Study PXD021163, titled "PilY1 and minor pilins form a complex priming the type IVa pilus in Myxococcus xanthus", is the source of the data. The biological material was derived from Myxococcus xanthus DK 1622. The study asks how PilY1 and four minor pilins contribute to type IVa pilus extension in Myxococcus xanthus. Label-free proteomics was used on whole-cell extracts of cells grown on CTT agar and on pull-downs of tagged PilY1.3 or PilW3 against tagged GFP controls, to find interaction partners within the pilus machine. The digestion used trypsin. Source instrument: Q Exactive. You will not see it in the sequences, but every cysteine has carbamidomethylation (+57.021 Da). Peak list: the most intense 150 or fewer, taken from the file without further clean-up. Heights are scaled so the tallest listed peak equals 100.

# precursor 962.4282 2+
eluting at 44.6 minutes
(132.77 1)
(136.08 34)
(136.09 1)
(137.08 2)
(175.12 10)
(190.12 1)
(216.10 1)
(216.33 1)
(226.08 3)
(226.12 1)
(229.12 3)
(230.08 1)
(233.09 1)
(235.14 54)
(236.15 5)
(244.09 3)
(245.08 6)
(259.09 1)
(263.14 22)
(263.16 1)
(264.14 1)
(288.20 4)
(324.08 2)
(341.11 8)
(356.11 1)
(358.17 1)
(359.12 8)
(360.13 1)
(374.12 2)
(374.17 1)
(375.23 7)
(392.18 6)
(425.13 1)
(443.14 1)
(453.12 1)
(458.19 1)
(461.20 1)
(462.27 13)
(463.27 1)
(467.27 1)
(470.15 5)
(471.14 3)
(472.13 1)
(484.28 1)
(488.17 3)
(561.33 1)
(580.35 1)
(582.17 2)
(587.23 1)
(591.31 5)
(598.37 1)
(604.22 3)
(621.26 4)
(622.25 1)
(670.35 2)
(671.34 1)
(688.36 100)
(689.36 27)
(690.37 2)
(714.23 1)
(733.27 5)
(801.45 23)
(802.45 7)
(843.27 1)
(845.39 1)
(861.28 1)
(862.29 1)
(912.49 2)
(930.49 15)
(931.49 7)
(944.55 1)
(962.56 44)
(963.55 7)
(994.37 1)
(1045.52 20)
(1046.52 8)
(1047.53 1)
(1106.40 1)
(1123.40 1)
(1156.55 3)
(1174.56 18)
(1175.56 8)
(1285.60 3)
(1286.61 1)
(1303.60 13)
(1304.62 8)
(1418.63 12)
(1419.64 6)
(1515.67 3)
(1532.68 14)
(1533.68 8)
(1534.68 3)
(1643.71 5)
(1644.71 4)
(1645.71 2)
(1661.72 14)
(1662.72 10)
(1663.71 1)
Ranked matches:
#1 YVENDEEDELPESSLR	very strong
Modifications: none
Molecular formula: C80H122N20O35
Calculated mass: 1922.8381 Da
Precursor error: +1.9 ppm
Backbone bonds with an ion: 14 of 15
Organism: Myxococcus xanthus
Measured neutral mass: 1922.842 Da
Order not shown by the fragments: Y1-V2
Assignments: {"136.08": "immonium Y", "137.08": "immonium Y M+1", "175.12": "y1", "216.10": "internal-EN-CO", "226.08": "internal-EN-H2O", "229.12": "internal-VE", "230.08": "internal-ND", "235.14": "a2", "236.15": "a2 M+1", "244.09": "internal-EN", "245.08": "internal-DE", "259.09": "internal-EE", "263.14": "b2", "264.14": "b2 M+1", "288.20": "y2", "341.11": "internal-END-H2O", "356.11": "internal-DEE-H2O", "359.12": "internal-END", "360.13": "internal-END M+1", "374.12": "internal-DEE", "374.17": "b3-H2O", "375.23": "y3", "392.18": "b3", "458.19": "internal-VEND", "462.27": "y4", "463.27": "y4 M+1", "488.17": "internal-ENDE", "591.31": "y5", "604.22": "b5-NH3", "621.26": "b5", "670.35": "y6-H2O", "671.34": "y6-NH3", "688.36": "y6", "689.36": "y6 M+1", "690.37": "y6 M+2", "733.27": "b6-NH3", "801.45": "y7", "802.45": "y7 M+1", "912.49": "y8-H2O", "930.49": "y8", "931.49": "y8 M+1", "994.37": "b8", "1045.52": "y9", "1046.52": "y9 M+1", "1047.53": "y9 M+2", "1123.40": "b9", "1156.55": "y10-H2O", "1174.56": "y10", "1175.56": "y10 M+1", "1285.60": "y11-H2O", "1286.61": "y11-H2O M+1", "1303.60": "y11", "1418.63": "y12", "1419.64": "y12 M+1", "1532.68": "y13", "1533.68": "y13 M+1", "1534.68": "y13 M+2", "1643.71": "y14-H2O", "1644.71": "y14-H2O M+1", "1645.71": "y14-H2O M+2", "1661.72": "y14", "1662.72": "y14 M+1", "1663.71": "y14 M+2"}